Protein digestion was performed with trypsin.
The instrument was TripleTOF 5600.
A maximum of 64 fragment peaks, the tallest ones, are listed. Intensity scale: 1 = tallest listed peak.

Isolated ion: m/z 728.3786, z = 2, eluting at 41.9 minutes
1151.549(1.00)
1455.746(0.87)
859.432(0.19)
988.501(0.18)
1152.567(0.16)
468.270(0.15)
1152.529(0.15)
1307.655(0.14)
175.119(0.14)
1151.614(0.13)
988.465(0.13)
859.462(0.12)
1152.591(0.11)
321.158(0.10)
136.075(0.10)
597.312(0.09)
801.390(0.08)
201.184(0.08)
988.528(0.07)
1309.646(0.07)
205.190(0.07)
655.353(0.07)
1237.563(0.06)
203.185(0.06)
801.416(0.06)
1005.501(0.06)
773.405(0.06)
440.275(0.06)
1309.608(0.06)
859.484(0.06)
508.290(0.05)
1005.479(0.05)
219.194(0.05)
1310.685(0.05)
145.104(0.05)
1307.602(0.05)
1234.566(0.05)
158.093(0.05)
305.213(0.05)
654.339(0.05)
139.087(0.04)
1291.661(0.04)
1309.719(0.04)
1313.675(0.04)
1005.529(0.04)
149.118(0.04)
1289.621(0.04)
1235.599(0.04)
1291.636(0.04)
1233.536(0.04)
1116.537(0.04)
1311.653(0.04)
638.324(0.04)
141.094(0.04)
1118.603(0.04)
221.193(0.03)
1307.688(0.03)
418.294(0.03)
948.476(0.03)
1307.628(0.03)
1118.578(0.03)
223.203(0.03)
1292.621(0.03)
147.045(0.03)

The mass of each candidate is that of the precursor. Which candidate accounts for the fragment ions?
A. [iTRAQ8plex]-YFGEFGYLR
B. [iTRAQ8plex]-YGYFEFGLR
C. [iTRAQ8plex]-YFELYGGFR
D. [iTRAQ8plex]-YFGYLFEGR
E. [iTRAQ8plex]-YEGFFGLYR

Result: E, [iTRAQ8plex]-YEGFFGLYR. b and y ions matched: 8 for A, 3 for B, 3 for C, 3 for D and 12 for E.

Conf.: confident, 99%
Fragment ions:
m/z 136.08: Imm-Y
m/z 158.09: y1-17
m/z 175.12: y1
m/z 305.21: intact tag
m/z 321.16: y2-17
m/z 440.28: a1
m/z 468.27: b1
m/z 508.29: y4
m/z 597.31: b2
m/z 638.32: y5-17
m/z 654.34: b3
m/z 655.35: y5
m/z 801.42: b4
m/z 859.43: y7
m/z 948.48: b5
m/z 988.50: y8
m/z 1005.50: b6
m/z 1118.58: b7
m/z 1455.75: precursor